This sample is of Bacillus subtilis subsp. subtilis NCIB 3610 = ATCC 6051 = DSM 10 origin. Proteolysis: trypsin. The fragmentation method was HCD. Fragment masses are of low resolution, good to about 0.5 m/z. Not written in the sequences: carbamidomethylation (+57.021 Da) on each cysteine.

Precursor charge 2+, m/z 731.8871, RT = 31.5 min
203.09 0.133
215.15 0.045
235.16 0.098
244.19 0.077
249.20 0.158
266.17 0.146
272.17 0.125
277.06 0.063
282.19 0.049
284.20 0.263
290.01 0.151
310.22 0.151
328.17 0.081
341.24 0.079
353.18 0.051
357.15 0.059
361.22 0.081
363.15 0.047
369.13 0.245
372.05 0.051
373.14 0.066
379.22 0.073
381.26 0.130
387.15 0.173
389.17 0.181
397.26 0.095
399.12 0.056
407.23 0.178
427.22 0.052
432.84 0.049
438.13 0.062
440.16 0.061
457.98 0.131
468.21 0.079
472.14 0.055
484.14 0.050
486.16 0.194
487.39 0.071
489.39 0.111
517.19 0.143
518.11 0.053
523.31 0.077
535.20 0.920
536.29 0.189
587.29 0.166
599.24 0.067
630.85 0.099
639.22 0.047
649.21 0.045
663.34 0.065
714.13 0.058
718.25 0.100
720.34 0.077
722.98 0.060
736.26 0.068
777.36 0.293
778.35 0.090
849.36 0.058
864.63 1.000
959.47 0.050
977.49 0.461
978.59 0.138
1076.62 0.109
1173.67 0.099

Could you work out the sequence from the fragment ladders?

The precursor ion (m/z 731.8871, charge 2+) has a neutral mass of 1461.760 Da.

The y series is read from the C-terminus and starts from water plus a proton (19.018):
y2 284.20: +265.18 = tentatively H + K/Q, order unknown
y3 381.26: +97.06 = P
y4 438.13: +56.87 = G
y5 535.20: +97.07 = P
y6 663.34: +128.14 = K/Q
y7 720.34: +57.00 = G
y8 777.36: +57.02 = G
y9 864.63: +87.27 = S
y10 977.49: +112.86 = L/I
y11 1076.62: +99.13 = V
y12 1173.67: +97.05 = P
From the last y ion to the intact peptide (MH+): 289.10 = tentatively C(+57.02) + E, order unknown

The b ladder begins at 1.007 (a proton) and is read from the N-terminus:
b2 203.09: +202.08 = tentatively A + M, or D + S, or T + T, order unknown
b3 290.01: +86.92 = S
b4 387.15: +97.14 = P
b5 486.16: +99.01 = V
b6 599.24: +113.08 = L/I

Sequence with mass gaps: [gap 202.08]SPVLSGG(K/Q)PGP[gap 265.18]. L stands for leucine or isoleucine, which have the same mass.

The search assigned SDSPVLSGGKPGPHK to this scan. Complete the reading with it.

202.08 Da is SD, whose residues add up to 202.059.
265.18 Da is HK, whose residues add up to 265.154.
Its calculated mass is 1461.758 Da, and the precursor gives 1461.760.

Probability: 99%
Peak assignments: 203.09 = b2 | 266.17 = y2-18 | 272.17 = b3-18 | 284.20 = y2 | 290.01 = b3 | 363.15 = y3-18 | 369.13 = b4-18 | 381.26 = y3 | 387.15 = b4 | 389.17 = y8(2+) | 432.84 = y9(2+) | 438.13 = y4 | 468.21 = b5-18 | 486.16 = b5 | 489.39 = y10(2+) | 517.19 = y5-18 | 518.11 = y5-18 13C | 535.20 = y5 | 536.29 = y5 13C | 587.29 = y12(2+) | 599.24 = b6 | 630.85 = y13(2+) | 663.34 = y6 | 720.34 = y7 | 722.98 = precursor-18(2+) | 777.36 = y8 | 778.35 = y8 13C | 864.63 = y9 | 959.47 = y10-18 | 977.49 = y10 | 978.59 = y10 13C | 1076.62 = y11 | 1173.67 = y12